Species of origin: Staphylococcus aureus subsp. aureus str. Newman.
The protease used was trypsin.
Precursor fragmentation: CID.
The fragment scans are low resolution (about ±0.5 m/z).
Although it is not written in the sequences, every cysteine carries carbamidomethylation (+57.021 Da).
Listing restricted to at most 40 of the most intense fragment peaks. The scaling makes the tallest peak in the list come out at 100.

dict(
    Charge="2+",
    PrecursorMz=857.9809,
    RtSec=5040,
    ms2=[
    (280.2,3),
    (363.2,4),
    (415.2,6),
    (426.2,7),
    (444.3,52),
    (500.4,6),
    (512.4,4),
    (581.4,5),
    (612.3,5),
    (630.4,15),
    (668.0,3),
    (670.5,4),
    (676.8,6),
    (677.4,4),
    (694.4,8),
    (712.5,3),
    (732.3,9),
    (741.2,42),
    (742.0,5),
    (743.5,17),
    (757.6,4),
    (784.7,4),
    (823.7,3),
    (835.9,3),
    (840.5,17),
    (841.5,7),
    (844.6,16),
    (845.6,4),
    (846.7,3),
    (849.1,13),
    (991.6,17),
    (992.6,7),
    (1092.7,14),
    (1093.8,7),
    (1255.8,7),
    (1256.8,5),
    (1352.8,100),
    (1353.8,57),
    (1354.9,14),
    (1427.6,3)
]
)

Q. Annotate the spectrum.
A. 500.4 [y4] | 670.5 [y6 +AV] | 757.6 [y7 +S] | 844.6 [y8 +S] | 991.6 [y9 +F] | 1092.7 [y10 +T] | 1255.8 [y11 +Y] | 1352.8 [y12 +P] | 741.2 [y13^2+ +K] | 363.2 [b3 +FSK] | 581.4 [y5-H2O] | 668.0 [y12-H2O^2+] | 849.1 [precursor-H2O^2+] | 845.6 [y8 iso1] | 992.6 [y9 iso1] | 1093.8 [y10 iso1] | 1256.8 [y11 iso1] | 1353.8 [y12 iso1]

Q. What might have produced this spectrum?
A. FSKPYTFSSAVLVIR (very high)

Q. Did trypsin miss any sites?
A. No, none.

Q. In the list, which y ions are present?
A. y4, y6, y7, y8, y9, y10, y11, y12 and y13.

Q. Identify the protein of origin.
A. Amino acid ABC transporter, amino acid-binding protein (NWMN_2313, A0A0H3KAB2), residues 112 to 126.